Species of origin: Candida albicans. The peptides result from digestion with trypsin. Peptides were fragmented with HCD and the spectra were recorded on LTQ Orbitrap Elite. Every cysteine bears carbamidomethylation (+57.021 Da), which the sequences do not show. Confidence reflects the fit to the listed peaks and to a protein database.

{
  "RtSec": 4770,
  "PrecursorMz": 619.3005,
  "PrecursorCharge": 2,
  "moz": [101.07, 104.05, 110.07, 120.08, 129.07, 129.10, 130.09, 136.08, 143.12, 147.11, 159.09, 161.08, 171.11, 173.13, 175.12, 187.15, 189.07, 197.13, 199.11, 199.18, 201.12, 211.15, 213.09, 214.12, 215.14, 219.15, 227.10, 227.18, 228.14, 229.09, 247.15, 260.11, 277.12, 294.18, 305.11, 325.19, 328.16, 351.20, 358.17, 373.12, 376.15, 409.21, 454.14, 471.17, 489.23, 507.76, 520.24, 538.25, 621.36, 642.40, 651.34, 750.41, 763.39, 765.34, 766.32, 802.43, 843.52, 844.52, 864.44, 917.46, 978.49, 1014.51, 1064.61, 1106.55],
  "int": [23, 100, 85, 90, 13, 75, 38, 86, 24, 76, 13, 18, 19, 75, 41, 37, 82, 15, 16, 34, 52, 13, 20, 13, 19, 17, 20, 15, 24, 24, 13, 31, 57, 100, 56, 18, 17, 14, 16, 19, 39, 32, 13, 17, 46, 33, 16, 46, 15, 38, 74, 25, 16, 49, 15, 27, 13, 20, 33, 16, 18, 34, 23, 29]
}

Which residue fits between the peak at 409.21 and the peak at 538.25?
For a gap of 129.04, the match is glutamate (E), with residue mass 129.04.

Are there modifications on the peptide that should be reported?
No, nothing to report.

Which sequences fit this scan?
MGANNVIEDFK (prob. 0.99)

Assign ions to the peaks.
104.05 -> immonium M, 120.08 -> immonium F, 129.10 -> y1-H2O, 130.09 -> y1-NH3, 147.11 -> y1, 161.08 -> a2, 189.07 -> b2, 260.11 -> b3, 294.18 -> y2, 328.16 -> int NNV, 409.21 -> y3, 471.17 -> b5-NH3, 520.24 -> y4-H2O, 538.25 -> y4, 651.34 -> y5, 750.41 -> y6, 978.49 -> y8, 1106.55 -> y10

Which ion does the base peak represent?
m/z 294.18 is due to y2, that is, the last 2 residues (FK), charge 1+.